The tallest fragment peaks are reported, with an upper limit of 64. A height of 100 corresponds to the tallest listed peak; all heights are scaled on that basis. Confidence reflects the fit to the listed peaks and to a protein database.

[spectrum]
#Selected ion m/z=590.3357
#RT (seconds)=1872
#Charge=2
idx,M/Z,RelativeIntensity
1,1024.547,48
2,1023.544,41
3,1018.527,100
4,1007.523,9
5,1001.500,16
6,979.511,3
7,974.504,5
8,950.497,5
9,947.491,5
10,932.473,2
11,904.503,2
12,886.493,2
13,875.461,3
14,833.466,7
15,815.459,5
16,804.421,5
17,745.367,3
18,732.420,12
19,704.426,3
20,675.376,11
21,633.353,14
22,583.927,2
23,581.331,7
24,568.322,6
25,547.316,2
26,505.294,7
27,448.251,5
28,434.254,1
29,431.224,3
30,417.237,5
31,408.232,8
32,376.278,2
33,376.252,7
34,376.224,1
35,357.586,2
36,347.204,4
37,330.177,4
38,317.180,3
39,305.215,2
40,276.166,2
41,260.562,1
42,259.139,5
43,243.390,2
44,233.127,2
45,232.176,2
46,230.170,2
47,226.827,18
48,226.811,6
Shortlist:
1) (+304.21)-AEQVTATR [99%]
Mass error: -1.0 ppm; Intensity explained: 27%; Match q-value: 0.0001; Source protein: histidine kinase (Bd1828, Q6MM20); Taxon: Bdellovibrio bacteriovorus
Fragment matches:
633.353	b3
732.420	b4
675.376	y6
581.331	parent-H2O^2+
376.252	b1
505.294	b2
833.466	b5
804.421	y7
259.139	y2-NH3
448.251	y4
815.459	b5-H2O
347.204	y3
330.177	y3-NH3
704.426	a4
431.224	y4-NH3
904.503	b6
276.166	y2
886.493	b6-H2O
305.215	tag ion
547.316	y5

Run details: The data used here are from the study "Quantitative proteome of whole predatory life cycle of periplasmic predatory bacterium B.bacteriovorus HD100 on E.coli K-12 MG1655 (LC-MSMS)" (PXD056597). The material is from Bdellovibrio bacteriovorus HD100. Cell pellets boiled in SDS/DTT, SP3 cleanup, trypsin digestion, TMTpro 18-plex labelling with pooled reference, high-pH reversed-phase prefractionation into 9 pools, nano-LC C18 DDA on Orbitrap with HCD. Experimental condition: strain: HD100 and K-12 MG1655; material: cell pellet; genotype: wild type; medium: Ca/HEPES buffer. For digestion, trypsin was used. Spectra were acquired on Orbitrap Fusion Lumos.